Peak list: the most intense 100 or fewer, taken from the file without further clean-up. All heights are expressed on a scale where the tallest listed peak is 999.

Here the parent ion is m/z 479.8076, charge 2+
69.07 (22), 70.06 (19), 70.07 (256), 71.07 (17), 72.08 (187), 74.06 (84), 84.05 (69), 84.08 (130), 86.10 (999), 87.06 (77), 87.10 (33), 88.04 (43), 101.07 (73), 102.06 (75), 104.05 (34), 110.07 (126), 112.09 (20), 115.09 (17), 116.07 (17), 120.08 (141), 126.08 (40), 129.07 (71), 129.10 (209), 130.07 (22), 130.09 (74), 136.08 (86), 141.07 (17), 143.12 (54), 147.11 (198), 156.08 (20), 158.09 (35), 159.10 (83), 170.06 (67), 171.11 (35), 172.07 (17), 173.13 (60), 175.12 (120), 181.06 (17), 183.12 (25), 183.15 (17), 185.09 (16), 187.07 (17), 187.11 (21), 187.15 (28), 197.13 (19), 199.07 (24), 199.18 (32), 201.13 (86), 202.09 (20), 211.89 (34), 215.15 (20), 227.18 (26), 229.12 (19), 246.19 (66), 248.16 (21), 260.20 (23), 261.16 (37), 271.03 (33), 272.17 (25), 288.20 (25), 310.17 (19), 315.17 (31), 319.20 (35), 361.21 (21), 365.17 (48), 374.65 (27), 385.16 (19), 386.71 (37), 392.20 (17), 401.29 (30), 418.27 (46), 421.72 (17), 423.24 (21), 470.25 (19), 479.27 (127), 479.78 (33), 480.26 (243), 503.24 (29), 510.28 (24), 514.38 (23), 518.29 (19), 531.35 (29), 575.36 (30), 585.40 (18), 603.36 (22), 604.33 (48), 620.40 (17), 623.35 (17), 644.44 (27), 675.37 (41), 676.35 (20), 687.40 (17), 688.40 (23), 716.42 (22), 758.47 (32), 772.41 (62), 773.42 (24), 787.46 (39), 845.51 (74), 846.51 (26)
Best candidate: ISNLLVATK, 0.99
Modified residues: none | Molecular formula: C43H79N11O13 | Error: +15.4 ppm | Backbone bonds with an ion: 8 of 8 | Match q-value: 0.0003 | Species: Homo sapiens | Measured neutral mass: 957.601 Da | Specificity: one end was not made by the enzyme
Fragment ions: 147.11 = y1 +K, 248.16 = y2 +T, 319.20 = y3 +A, 418.27 = y4 +V, 531.35 = y5 +L, 644.44 = y6 +L, 758.47 = y7 +N, 845.51 = y8 +S, 201.13 = b2 +IS, 315.17 = b3 +N, 129.10 = y1-H2O, 130.09 = y1-NH3, 183.12 = b2-H2O, 173.13 = a2, 72.08 = immonium V, 74.06 = immonium T, 84.08 = immonium K-NH3, 86.10 = immonium L/I, 87.06 = immonium N, 87.10 = immonium L/I M+1

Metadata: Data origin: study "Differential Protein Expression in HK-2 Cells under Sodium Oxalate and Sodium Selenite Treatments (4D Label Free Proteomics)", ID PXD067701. Species: Homo sapiens. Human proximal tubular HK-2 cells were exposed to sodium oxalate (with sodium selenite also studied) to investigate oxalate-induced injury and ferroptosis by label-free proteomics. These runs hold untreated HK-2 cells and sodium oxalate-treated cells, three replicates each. Peptides were produced with trypsin as the protease. Acquisition details: instrument Q Exactive, fragmentation HCD.